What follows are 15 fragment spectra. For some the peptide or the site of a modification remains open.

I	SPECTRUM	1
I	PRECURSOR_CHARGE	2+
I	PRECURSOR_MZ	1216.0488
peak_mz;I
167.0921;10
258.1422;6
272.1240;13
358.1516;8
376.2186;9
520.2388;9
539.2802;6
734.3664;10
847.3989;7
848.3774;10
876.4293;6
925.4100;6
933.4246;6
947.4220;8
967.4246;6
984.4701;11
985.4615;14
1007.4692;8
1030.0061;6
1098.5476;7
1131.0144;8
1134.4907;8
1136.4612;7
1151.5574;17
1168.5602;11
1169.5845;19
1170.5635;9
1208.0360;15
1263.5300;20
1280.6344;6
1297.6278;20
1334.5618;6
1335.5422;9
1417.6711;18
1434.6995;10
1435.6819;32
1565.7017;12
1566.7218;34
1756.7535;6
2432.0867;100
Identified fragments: 376.2186 y3 +TQK, 539.2802 y4 +Y, 847.3989 y6 +NH[Carbamidomethyl], 984.4701 y7 +H, 1297.6278 y10 +EAL, 1434.6995 y11 +H, 1565.7017 y12 +M, 876.4293 y14^2 +SV, 272.1240 b3 +GDV, 520.2388 b5 +FT, 1134.4907 b10, 1263.5300 b11 +E, 1334.5618 b12 +A, 258.1422 y2-NH3, 967.4246 y7-NH3, 1151.5574 y9-NH3, 1417.6711 y11-NH3, 947.4220 y15-H2O^2, 848.3774 b8-H2O
First choice: GDVFTC[Carbamidomethyl]SVMHEALHNH[Carbamidomethyl]YTQK
Confidence in the match: 0.65
Close rivals: GDVFTC[Carbamidomethyl]SVMHEALH[Carbamidomethyl]NHYTQK, probability 0.05
The site of the modification is ambiguous.

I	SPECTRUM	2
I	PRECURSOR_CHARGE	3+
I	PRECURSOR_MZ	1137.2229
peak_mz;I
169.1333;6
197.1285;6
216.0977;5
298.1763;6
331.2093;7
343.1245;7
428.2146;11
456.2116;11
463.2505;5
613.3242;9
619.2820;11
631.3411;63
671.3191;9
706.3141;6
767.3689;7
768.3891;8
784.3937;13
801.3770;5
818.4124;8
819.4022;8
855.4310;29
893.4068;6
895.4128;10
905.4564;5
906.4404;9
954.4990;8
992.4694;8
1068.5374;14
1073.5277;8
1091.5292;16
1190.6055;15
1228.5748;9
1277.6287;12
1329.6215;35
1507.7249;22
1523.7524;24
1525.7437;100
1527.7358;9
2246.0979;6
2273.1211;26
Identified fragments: 463.2505 y4, 631.3411 y6 +PA, 784.3937 y7 +H[Oxidation], 855.4310 y8 +A, 428.2146 y8^2, 954.4990 y9 +V, 1068.5374 y10 +N, 1228.5748 y11 +C[Carbamidomethyl], 1329.6215 y12 +T, 1525.7437 y14 +PV, 216.0977 b2 +QS, 613.3242 y6-H2O, 767.3689 y7-NH3, 1507.7249 y14-H2O, 343.1245 b4-NH3, 456.2116 b5-NH3, 992.4694 b10-H2O, 1091.5292 b11-H2O, 1190.6055 b12-H2O, 1277.6287 b13-H2O, 169.1333 internal-PV-CO, 197.1285 internal-PV, 298.1763 internal-PVT, 671.3191 internal-PVTC[Carbamidomethyl]NV
First choice: QSSGLYSLSSVVSVTSSSQPVTC[Carbamidomethyl]NVAH[Oxidation]PATNTK
Confidence in the match: 0.40

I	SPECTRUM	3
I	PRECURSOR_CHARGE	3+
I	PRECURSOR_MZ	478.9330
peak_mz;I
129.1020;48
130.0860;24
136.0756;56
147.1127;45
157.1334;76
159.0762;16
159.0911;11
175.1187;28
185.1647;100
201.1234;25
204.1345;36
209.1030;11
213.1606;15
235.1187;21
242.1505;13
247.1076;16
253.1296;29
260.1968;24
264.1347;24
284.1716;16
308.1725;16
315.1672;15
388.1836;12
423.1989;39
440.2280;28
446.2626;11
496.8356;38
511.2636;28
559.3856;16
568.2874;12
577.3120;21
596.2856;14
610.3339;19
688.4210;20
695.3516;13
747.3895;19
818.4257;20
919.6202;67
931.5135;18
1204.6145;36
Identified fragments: 147.1127 y1 +K, 284.1716 y2 +H, 440.2280 y4 +S[Dehydrated]S, 511.2636 y5 +A, 610.3339 y6 +V, 747.3895 y7 +H, 818.4257 y8 +A, 931.5135 y9 +L, 213.1606 b2 +VI, 129.1020 y1-H2O, 130.0860 y1-NH3, 423.1989 y4-NH3, 1204.6145 y11-H2O, 185.1647 a2, 209.1030 internal-AH, 242.1505 internal-IQ, 308.1725 internal-AHV, 136.0756 immonium Y
First choice: VIQYLAHVAS[Dehydrated]SHK
Confidence in the match: 0.45
Close rivals: VIQYLAHVASS[Dehydrated]HK, probability 0.45
The site of the modification is ambiguous.

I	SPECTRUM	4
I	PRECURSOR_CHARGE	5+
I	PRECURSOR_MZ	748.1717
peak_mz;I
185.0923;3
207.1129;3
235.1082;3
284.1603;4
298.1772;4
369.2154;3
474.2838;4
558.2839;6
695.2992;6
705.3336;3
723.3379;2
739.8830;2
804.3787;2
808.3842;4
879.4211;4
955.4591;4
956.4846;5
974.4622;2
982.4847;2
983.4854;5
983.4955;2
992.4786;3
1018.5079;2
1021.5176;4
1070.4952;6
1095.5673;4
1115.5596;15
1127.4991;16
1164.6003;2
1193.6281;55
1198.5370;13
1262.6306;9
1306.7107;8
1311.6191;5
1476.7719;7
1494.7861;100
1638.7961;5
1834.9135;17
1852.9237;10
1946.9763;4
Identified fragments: 1852.9237 y17, 723.3379 b7, 1164.6003 y11-H2O, 1638.7961 y15-H2O, 1834.9135 y17-H2O, 982.4847 y18-NH3^2, 705.3336 b7-H2O, 992.4786 b10-H2O
First choice: QSSGLYSLSSVVSVTSSSQPVTC[Carbamidomethyl]NVAHPATN[Deamidated]TKVDK
Confidence in the match: 0.25
Close rivals: QSSGLYSLSSVVSVTSSSQPVTC[Carbamidomethyl]N[Deamidated]VAHPATNTKVDK, probability 0.20
The site of the modification is ambiguous.

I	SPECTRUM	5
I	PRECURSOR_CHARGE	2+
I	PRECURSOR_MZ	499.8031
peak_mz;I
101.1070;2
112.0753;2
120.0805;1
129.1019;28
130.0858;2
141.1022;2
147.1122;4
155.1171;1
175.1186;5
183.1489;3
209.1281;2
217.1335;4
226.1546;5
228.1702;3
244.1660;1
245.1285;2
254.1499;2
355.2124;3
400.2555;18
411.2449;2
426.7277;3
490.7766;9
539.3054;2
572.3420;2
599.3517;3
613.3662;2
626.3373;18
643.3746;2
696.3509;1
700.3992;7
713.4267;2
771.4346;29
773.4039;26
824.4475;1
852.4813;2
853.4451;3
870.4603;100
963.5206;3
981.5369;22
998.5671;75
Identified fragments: 147.1122 y1 +K, 400.2555 y3 +PK[Formyl], 572.3420 y5 +AT, 643.3746 y6 +A, 700.3992 y7 +G, 771.4346 y8 +A, 228.1702 b2 +KV, 599.3517 b7, 852.4813 b9 +PK[Formyl], 129.1019 y1-H2O, 130.0858 y1-NH3, 101.1070 a1
First choice: KVAGAATPK[Formyl]K
Confidence in the match: 0.85
PTMs: formylation on K9
Error: -0.4 ppm
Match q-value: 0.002

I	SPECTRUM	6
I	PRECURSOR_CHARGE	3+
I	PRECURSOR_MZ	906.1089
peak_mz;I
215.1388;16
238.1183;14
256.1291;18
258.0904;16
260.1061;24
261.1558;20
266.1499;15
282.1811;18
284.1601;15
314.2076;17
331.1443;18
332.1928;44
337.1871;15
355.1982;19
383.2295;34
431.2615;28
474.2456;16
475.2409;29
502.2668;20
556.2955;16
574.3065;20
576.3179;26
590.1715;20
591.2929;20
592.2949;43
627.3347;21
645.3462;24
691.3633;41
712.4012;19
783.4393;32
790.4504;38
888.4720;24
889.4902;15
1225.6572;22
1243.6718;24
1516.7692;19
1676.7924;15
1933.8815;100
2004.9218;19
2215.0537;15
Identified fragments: 576.3179 y5, 790.4504 y7 +TL, 1243.6718 y12, 1516.7692 y15 +GDT, 1676.7924 y16 +C[Carbamidomethyl], 1933.8815 y18 +PC[Carbamidomethyl], 2004.9218 y19 +A, 2215.0537 y21 +PL, 256.1291 b3 +APS, 355.1982 b4 +V, 502.2668 b5 +F, 712.4012 b7 +PL, 783.4393 b8 +A, 1225.6572 y12-H2O, 238.1183 b3-H2O, 337.1871 b4-H2O, 215.1388 internal-TL, 258.0904 internal-PC[Carbamidomethyl], 266.1499 internal-PSV-H2O, 282.1811 internal-PLA, 284.1601 internal-PSV, 314.2076 internal-VTL, 331.1443 internal-LGC[Carbamidomethyl], 590.1715 internal-PC[Carbamidomethyl]C[Carbamidomethyl]GD
First choice: APSVFPLAPC[Carbamidomethyl]C[Carbamidomethyl]GDTPSST[Dehydrated]VTLGC[Carbamidomethyl]LVK
Confidence in the match: 0.15
Close rivals: APSVFPLAPC[Carbamidomethyl]C[Carbamidomethyl]GDTPS[Dehydrated]STVTLGC[Carbamidomethyl]LVK, probability 0.10; APSVFPLAPC[Carbamidomethyl]C[Carbamidomethyl]GDTPSS[Dehydrated]TVTLGC[Carbamidomethyl]LVK, probability 0.10
The site of the modification is ambiguous.

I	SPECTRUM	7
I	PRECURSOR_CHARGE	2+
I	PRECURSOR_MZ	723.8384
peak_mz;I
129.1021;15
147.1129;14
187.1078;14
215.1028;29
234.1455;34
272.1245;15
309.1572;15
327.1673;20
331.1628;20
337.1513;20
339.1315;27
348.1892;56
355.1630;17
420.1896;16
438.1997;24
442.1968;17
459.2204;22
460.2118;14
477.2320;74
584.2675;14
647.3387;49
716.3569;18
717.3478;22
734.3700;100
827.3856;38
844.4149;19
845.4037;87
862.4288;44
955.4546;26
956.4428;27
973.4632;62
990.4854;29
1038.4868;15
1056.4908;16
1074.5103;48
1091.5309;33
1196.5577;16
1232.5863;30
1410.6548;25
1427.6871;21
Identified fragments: -
First choice: no reliable match

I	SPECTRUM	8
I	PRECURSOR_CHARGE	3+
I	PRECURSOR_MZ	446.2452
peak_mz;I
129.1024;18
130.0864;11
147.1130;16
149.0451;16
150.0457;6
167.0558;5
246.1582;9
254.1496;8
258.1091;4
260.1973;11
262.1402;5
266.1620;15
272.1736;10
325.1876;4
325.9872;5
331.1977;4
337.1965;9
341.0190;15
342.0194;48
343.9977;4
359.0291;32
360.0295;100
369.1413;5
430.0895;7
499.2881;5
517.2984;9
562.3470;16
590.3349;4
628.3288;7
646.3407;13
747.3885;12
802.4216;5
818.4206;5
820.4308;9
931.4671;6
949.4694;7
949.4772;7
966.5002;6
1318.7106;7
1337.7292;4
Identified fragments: 147.1130 y1 +K, 260.1973 y2 +L, 517.2984 y4 +EQ, 646.3407 y5 +E, 747.3885 y6 +T, 818.4206 y7 +A, 266.1620 b2 +HK, 820.4308 b7, 949.4772 b8 +E, 129.1024 y1-H2O, 130.0864 y1-NH3, 499.2881 y4-H2O, 628.3288 y5-H2O, 337.1965 b6-H2O^2, 802.4216 b7-H2O, 931.4671 b8-H2O, 325.1876 internal-PK[Formyl]A
First choice: HKPK[Formyl]ATEEQLK
Confidence in the match: 0.85
PTMs: formylation on K4
Error: -0.7 ppm
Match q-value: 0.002

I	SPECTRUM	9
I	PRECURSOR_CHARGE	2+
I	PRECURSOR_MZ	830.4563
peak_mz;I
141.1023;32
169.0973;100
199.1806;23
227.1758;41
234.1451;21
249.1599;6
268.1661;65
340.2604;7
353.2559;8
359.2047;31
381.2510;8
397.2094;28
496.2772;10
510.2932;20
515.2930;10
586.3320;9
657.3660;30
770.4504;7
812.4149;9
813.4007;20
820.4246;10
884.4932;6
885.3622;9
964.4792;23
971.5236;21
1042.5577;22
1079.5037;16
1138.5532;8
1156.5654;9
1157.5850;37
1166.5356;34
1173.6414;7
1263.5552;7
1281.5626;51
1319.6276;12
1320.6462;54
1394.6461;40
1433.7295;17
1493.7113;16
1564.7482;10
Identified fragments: 359.2047 y3 +PSR, 515.2930 y5 +GV, 1157.5850 y12, 1320.6462 y13 +Y, 1433.7295 y14 +I, 227.1758 b2 +LL, 340.2604 b3 +I, 199.1806 a2
First choice: LLIYST[Dehydrated]SNLASGVPSR
Confidence in the match: 0.10
Close rivals: LLIYSTSNLAS[Dehydrated]GVPSR, probability 0.10; LLIYS[Dehydrated]TSNLASGVPSR, probability 0.10; LLIYSTS[Dehydrated]NLASGVPSR, probability 0.10
The site of the modification is ambiguous.

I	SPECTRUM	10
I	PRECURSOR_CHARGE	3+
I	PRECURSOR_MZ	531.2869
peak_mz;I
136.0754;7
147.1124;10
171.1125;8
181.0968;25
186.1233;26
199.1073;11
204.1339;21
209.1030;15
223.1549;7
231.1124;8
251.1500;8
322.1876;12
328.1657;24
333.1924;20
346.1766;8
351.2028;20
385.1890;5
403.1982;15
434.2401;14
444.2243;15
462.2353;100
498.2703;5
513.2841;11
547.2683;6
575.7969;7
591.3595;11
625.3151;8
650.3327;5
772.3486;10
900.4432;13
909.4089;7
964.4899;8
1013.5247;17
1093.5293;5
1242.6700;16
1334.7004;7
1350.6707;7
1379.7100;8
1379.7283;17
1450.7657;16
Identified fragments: 147.1124 y1 +K, 900.4432 y7, 1013.5247 y8 +L, 575.7969 y9^2 +H, 1334.7004 y11 +LA
First choice: TGVLAHLEEERD[Dehydrated]LK
Confidence in the match: 0.10
Close rivals: TGVLAHLEEE[Dehydrated]RDLK, probability 0.10; TGVLAHLE[Dehydrated]EERDLK, probability 0.10; TGVLAHLEE[Dehydrated]ERDLK, probability 0.10
The site of the modification is ambiguous.

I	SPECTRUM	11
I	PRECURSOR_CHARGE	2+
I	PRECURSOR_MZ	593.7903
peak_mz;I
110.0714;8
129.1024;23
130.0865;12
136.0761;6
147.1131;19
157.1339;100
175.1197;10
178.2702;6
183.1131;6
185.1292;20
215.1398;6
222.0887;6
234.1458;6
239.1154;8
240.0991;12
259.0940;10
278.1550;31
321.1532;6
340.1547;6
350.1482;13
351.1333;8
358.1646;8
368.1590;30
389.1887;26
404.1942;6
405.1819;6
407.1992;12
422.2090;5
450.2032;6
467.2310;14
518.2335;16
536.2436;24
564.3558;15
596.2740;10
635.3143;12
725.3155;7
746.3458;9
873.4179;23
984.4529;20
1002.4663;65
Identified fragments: -
First choice: no peptide assigned

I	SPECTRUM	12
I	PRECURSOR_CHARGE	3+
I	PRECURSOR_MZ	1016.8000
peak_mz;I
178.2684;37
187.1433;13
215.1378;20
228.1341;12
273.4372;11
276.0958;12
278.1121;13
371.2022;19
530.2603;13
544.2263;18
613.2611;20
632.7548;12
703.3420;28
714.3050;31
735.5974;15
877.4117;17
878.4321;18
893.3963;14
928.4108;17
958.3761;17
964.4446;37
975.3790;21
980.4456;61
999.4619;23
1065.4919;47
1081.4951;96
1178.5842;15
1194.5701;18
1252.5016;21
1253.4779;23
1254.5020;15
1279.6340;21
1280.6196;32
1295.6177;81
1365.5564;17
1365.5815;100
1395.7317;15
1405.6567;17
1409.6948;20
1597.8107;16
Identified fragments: -
First choice: unidentified

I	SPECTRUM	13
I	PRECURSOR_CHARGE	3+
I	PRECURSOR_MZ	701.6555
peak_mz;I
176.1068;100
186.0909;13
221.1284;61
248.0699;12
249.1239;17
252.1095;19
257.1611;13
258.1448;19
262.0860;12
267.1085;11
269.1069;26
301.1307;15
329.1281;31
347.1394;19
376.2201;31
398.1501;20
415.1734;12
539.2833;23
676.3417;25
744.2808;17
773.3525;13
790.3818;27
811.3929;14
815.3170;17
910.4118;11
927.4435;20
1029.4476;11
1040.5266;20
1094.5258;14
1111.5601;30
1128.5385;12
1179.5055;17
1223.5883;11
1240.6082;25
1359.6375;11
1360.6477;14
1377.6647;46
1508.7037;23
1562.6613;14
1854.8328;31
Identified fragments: 376.2201 y3 +TQK, 539.2833 y4 +Y, 676.3417 y5 +H, 790.3818 y6 +N, 927.4435 y7 +H, 1040.5266 y8 +L, 1111.5601 y9 +A, 1240.6082 y10 +E, 1377.6647 y11 +H, 1508.7037 y12 +M, 1854.8328 y15 +C[Carbamidomethyl]SV, 249.1239 b2 +FT, 257.1611 y2-H2O, 258.1448 y2-NH3, 773.3525 y6-NH3, 910.4118 y7-NH3, 1094.5258 y9-NH3, 1223.5883 y10-NH3, 1360.6477 y11-NH3, 221.1284 a2, 248.0699 internal-C[Carbamidomethyl]S, 252.1095 internal-HN, 262.0860 internal-TC[Carbamidomethyl], 267.1085 internal-HE, 269.1069 internal-MH, 301.1307 internal-HY, 329.1281 internal-C[Carbamidomethyl]SV-H2O, 347.1394 internal-C[Carbamidomethyl]SV, 398.1501 internal-MHE, 415.1734 internal-NHY
First choice: FTC[Carbamidomethyl]SVMHEALHNHYTQK
Confidence in the match: 0.99
PTMs: carbamidomethylation on C3
Error: -0.7 ppm
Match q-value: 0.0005

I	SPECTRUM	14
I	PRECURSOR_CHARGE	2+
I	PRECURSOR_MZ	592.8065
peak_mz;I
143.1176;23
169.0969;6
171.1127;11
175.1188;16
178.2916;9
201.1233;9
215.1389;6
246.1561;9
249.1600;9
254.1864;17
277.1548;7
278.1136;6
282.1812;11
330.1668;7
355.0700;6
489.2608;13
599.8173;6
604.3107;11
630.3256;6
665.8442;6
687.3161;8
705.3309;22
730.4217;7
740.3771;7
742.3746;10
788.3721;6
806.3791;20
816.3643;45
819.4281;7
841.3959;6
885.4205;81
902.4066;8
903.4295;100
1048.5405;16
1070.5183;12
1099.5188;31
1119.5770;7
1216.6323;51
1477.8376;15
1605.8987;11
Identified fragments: -
First choice: unassigned

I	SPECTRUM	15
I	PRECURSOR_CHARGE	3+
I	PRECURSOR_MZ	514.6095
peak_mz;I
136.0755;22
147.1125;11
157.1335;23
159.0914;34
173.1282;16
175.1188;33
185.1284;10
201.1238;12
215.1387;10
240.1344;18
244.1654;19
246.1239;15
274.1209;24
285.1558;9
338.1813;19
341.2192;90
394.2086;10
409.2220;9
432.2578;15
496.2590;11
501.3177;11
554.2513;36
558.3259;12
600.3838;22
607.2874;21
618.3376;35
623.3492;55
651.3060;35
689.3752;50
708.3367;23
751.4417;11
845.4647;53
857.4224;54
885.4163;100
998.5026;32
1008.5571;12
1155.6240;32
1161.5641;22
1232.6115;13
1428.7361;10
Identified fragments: 147.1125 y1 +K, 244.1654 y2 +P, 341.2192 y3 +P, 623.3492 y6 +PGQ, 751.4417 y7 +K, 1008.5571 y9 +Q[Deamidated]Q, 1155.6240 y10 +F, 1428.7361 y12 +SW, 201.1238 b2 +LS, 496.2590 y9-NH3^2, 998.5026 b8-H2O, 173.1282 a2, 159.0914 immonium W
First choice: LSWFQ[Deamidated]QKPGQPPK
Confidence in the match: 0.70
Close rivals: LSWFQQ[Deamidated]KPGQPPK, probability 0.30
The site of the modification is ambiguous.

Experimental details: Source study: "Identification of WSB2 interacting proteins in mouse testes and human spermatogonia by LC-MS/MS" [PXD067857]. The study covers Homo sapiens and Mus musculus. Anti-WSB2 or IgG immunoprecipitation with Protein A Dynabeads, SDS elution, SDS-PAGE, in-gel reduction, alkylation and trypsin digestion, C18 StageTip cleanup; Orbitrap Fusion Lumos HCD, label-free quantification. Protease for the digest: trypsin. Source instrument: Orbitrap Fusion Lumos. Fragments with a clear isotope pattern were recalculated as singly charged ions.